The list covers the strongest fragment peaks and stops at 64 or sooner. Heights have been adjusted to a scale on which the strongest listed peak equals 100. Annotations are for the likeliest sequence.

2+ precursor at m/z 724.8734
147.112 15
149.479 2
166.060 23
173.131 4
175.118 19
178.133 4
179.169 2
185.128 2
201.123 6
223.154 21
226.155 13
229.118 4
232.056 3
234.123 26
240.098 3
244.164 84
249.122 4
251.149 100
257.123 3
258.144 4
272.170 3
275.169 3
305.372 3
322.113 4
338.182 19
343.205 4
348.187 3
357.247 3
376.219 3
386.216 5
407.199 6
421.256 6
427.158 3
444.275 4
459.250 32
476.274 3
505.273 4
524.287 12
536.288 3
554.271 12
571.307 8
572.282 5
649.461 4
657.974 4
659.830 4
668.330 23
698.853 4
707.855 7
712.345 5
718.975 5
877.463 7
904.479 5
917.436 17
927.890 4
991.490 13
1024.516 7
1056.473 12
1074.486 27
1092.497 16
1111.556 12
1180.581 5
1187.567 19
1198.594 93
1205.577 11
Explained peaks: y1 147.112; internal-SI 201.123; a2 223.154; y2-H2O 226.155; y2 244.164; b2 251.149; b3 338.182; y3 357.247; b4-H2O 407.199; y4 444.275; b5-H2O 554.271; b5 572.282; y13 2+ 668.330; b7-H2O 712.345; y9 877.463; y10 1024.516; b11-H2O 1074.486; b11 1092.497; y11 1111.556; y12-H2O 1180.581; b12-H2O 1187.567; y12 1198.594; b12 1205.577
Sequences that fit:
  LHSSFGTTSSSIPK	0.99
Modified residues: none
Mass error: +1.1 ppm
Cleavages seen: 9 of 13
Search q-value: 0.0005
Observed mass: 1447.732 Da
Order not fixed by the main ion series: G6-S10

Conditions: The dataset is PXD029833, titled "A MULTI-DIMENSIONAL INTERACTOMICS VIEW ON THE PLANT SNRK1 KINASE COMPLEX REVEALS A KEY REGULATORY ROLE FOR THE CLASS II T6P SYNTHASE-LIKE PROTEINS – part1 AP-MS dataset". Sample origin: Arabidopsis thaliana. Digested with trypsin.